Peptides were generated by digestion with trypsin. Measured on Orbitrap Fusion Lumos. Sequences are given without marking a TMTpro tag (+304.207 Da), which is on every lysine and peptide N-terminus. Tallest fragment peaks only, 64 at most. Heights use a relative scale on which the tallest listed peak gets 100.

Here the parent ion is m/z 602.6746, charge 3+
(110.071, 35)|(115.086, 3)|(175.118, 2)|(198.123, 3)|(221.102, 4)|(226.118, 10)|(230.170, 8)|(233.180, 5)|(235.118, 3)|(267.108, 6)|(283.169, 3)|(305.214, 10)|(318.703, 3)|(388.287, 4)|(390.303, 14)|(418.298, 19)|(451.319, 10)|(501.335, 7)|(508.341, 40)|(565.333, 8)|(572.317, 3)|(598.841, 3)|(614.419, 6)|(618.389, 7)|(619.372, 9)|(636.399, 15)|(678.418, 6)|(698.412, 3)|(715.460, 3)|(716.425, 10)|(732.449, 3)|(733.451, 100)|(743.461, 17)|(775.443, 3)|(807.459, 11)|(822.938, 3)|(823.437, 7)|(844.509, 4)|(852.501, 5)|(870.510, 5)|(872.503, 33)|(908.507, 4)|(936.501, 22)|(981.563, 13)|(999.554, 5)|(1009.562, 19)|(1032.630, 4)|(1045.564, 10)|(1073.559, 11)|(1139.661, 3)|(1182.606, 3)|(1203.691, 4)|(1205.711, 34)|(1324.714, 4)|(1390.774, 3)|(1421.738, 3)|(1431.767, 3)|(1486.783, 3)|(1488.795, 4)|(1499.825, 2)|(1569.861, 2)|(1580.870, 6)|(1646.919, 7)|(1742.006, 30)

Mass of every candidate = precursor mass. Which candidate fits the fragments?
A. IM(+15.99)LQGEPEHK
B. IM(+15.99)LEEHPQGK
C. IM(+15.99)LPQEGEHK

IM(+15.99)LEEHPQGK, candidate B. b and y ions that find a matching peak: 4 for A, 13 for B and 4 for C.

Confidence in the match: 0.99
Marked peaks:
y1 451.319
y2 508.341
y3 636.399
y3++ 318.703
y4 733.451
y5 870.510
y6 999.554
b1 418.298
b2 565.333
b3 678.418
b4 807.459
b5 936.501
b6 1073.559
y3-H2O 618.389
y3-NH3 619.372
y4-NH3 716.425
y9-CH4SO 1324.714
b2-CH4SO 501.335
b3-CH4SO 614.419
b4-CH4SO 743.461
b5-CH4SO 872.503
b6-CH4SO 1009.562
a1 390.303
a5 908.507
a6 1045.564
PQ-CO internal 198.123
PQ internal 226.118
HP internal 235.118
EH internal 267.108
immonium H 110.071
intact tag 305.214